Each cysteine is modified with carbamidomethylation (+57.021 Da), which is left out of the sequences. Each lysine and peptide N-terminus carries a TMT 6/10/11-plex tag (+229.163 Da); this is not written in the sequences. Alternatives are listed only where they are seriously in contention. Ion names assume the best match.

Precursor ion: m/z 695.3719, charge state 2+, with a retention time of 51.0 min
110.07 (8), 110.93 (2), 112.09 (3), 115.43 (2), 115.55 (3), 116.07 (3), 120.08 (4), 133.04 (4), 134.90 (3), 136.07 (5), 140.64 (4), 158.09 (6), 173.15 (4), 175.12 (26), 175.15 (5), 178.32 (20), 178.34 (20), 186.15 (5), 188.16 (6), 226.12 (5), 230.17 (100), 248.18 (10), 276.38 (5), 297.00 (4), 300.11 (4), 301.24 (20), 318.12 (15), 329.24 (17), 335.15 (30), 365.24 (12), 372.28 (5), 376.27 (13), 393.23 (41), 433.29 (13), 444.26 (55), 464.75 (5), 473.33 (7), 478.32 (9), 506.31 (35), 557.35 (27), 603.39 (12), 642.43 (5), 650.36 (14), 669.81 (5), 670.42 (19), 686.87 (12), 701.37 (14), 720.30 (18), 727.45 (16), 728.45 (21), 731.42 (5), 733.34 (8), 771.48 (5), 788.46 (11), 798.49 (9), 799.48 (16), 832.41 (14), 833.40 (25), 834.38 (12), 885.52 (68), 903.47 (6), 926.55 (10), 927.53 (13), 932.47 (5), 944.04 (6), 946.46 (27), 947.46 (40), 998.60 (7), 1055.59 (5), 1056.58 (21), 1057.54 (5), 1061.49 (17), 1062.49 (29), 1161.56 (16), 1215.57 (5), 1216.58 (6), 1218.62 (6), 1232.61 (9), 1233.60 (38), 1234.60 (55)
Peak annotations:
- 175.12: y1 +R
- 335.15: y2 +C
- 720.30: y6
- 946.46: y8 +LL
- 1061.49: y9 +D
- 329.24: b1 +V
- 444.26: b2 +D
- 557.35: b3 +L
- 670.42: b4 +L
- 727.45: b5 +G
- 798.49: b6 +A
- 926.55: b7 +Q
- 1055.59: b8 +E
- 158.09: y1-NH3
- 318.12: y2-NH3
- 301.24: a1
- 642.43: a4
- 112.09: immonium R-NH3
- 133.04: immonium C(cam)
- 230.17: intact tag
Ranking: {"VDLLGAQECR": 0.99}
PTMs: only the fixed ones; Molecular formula: C55[13C]4H101N16[15N]O19S; Mass error: +0.5 ppm; Bonds covered: 9 of 9; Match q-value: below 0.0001; Protein match: Disintegrin and metalloproteinase domain-containing protein 15 (ADAM15, Q13444); Taxon: Homo sapiens; Residues the ladder does not order: none

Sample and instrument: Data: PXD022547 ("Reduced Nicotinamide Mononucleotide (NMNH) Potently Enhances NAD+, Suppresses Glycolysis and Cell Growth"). Sample organism: Homo sapiens. The sample: material: cultured cells. For digestion, trypsin was used. For these measurements the instrument was Orbitrap Fusion Lumos and fragmentation was done by HCD.